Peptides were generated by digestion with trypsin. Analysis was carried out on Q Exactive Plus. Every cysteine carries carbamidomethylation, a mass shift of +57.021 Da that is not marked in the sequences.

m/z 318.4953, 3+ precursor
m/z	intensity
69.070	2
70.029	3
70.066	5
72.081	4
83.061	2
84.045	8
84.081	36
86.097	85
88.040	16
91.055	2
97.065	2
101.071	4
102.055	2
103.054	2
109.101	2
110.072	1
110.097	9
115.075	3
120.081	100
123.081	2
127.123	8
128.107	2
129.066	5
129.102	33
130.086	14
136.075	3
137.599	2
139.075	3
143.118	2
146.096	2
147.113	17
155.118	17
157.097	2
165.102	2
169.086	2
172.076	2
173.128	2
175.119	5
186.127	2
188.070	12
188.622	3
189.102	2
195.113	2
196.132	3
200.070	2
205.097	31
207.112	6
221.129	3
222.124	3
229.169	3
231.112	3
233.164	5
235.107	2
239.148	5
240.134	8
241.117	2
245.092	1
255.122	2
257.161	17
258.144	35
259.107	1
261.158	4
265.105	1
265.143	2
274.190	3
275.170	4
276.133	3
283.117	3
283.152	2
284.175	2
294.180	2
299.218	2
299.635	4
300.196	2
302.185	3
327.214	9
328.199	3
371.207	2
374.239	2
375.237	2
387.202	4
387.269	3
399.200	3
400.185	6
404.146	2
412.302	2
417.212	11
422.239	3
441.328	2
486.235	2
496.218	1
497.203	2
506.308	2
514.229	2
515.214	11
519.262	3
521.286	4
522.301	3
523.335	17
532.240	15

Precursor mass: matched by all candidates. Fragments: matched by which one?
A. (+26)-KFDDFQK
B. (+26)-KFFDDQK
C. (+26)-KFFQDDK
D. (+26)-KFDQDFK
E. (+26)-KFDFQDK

A
A count of matched b and y ions gives 8 for A, 5 for B, 4 for C, 6 for D and 5 for E.

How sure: high, 90%
Fragment assignments:
120.081 → F immonium
84.081 → K-NH3 immonium
258.144 → y2-NH3
129.102 → y1-H2O
257.161 → y2-H2O
155.118 → b1
147.113 → y1
88.040 → D immonium
532.240 → b4
130.086 → y1-NH3
515.214 → b4-NH3
417.212 → b3
84.045 → Q-NH3 immonium
127.123 → a1
400.185 → y6^2
275.170 → y2
101.071 → Q immonium
422.239 → y3
302.185 → b2
274.190 → a2
399.200 → b3-H2O
514.229 → b4-H2O
284.175 → b2-H2O